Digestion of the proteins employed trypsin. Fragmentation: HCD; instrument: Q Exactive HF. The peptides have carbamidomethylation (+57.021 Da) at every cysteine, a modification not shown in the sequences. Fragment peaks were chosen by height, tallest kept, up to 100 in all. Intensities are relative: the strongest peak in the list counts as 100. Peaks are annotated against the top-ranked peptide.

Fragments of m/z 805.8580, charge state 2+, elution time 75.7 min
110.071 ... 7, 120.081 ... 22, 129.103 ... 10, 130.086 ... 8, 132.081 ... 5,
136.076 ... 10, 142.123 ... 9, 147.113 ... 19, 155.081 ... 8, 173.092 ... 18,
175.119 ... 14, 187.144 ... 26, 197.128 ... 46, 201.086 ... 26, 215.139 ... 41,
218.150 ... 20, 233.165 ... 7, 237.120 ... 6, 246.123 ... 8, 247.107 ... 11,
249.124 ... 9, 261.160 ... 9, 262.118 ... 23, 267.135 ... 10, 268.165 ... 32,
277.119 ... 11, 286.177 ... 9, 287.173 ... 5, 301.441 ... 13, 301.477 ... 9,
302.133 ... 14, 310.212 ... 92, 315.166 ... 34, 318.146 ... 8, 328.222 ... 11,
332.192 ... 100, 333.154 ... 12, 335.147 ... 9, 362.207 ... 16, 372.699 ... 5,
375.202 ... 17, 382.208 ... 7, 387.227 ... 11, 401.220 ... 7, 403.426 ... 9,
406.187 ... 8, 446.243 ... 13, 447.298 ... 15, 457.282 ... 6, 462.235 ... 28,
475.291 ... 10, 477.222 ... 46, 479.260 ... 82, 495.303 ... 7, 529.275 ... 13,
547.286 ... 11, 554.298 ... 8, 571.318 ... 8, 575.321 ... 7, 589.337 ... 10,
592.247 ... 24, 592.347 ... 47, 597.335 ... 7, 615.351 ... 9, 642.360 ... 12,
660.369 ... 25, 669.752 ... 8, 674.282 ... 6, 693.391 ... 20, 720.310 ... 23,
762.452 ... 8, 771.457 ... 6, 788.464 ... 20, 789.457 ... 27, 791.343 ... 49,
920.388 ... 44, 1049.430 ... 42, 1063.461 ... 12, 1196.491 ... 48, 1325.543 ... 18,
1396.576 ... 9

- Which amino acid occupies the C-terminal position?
  Arginine (R).

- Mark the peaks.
  120.081 -> F immonium | 175.119 -> y1 | 187.144 -> a2 | 197.128 -> b2-H2O | 215.139 -> b2 | 268.165 -> b3-H2O | 286.177 -> b3 | 302.133 -> int. TAE | 335.147 -> y2 | 406.187 -> y3 | 477.222 -> y4 | 592.247 -> y5 | 720.310 -> y6 | 791.343 -> y7 | 920.388 -> y8 | 1049.430 -> y9 | 1196.491 -> y10 | 1325.543 -> y11 | 1396.576 -> y12

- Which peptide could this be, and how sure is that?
  - LTAEFEEAQDAACR (0.99)